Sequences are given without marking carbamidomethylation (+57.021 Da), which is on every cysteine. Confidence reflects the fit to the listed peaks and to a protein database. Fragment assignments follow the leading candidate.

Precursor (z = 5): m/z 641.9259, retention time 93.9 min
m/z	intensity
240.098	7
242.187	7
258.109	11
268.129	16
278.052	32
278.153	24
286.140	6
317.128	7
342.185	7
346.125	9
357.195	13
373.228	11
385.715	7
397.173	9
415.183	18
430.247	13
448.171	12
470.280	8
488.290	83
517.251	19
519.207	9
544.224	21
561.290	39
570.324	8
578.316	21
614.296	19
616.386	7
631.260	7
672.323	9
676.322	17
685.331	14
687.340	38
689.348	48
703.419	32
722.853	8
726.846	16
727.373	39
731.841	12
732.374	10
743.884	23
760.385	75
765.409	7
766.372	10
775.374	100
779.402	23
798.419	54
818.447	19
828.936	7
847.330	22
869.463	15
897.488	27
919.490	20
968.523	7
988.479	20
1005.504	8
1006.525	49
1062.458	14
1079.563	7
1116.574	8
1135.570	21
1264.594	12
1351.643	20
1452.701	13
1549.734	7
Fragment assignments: 278.153 is y2, 488.290 is y4, 616.386 is y5, 703.419 is y6, 818.447 is y7, 919.490 is y8, 1006.525 is y9, 1135.570 is y10, 1351.643 is y12, 676.322 is y12 2+, 1452.701 is y13, 726.846 is y13 2+, 1549.734 is y14, 775.374 is y14 2+, 517.251 is y14 3+, 242.187 is b2, 373.228 is b3, 430.247 is b4, 561.290 is b5, 689.348 is b6, 760.385 is b7, 988.479 is b9, 1116.574 is b10, 687.340 is b12 2+, 743.884 is b13 2+, 779.402 is b14 2+, 828.936 is b15 2+, 470.280 is y4-H2O, 766.372 is y14-H2O 2+, 672.323 is b6-NH3, 240.098 is int EQ-H2O, 258.109 is int EQ, 268.129 is int PTS-H2O, 286.140 is int PTS, 317.128 is int GMQ, 342.185 is int PLM, 346.125 is int SEE, 357.195 is int PMK, 415.183 is int PTSE, 448.171 is int MGMQ, 544.224 is int PTSEE, 614.296 is int PMKEQ, 631.260 is int PTSEES
Likeliest peptide: KIMGMQAPMKEQIAVPTSEESTDSKPLMK
Confidence: 0.99
Modified residues: none
Formula: C136H233N35O45S4
Calculated monoisotopic mass: 3204.5903 Da
Precursor mass error: +0.9 ppm
Backbone bonds with an ion: 22 of 28
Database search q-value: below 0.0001
Source protein: Uncharacterized protein (LtaPh_3637500, A0A640KV49)
Species: Leishmania tarentolae

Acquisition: Species in the dataset: Leishmania tarentolae and Trypanosoma cruzi cruzi. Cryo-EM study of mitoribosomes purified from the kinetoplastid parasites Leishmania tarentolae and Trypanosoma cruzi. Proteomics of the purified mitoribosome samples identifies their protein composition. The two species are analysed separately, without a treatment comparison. Cleavage enzyme: trypsin. The instrument was Q Exactive, and the fragmentation method was HCD.